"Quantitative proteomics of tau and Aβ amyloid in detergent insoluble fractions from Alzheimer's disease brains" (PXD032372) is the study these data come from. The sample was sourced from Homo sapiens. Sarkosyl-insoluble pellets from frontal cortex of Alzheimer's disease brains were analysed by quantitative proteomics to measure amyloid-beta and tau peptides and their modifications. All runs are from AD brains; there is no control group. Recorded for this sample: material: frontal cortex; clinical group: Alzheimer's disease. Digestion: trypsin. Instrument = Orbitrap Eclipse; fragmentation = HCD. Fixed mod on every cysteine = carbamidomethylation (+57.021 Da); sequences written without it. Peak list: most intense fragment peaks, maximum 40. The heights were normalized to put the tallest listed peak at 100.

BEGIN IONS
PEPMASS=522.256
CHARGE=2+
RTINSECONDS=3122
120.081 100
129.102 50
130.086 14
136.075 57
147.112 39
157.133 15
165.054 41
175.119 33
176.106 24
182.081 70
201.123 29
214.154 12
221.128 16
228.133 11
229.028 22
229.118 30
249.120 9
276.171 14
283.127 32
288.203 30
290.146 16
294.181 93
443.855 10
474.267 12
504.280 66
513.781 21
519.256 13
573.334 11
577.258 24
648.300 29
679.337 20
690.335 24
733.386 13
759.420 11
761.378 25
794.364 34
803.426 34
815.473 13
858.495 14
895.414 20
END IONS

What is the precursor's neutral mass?
It is 1042.497 Da, since (m/z − 1.00728) × 2 gives that value.

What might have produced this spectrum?
KFQDEITY
Probability: 99%

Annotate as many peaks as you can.
182.08 y1+ +Y
283.13 y2+ +T
276.17 b2+ +KF
519.26 b4+ +QD
648.30 b5+ +E
761.38 b6+ +I
733.39 a6+
120.08 Imm-F
136.08 Imm-Y

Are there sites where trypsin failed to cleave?
Missed sites: 1, after K1.

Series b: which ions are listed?
b2, b4, b5 and b6.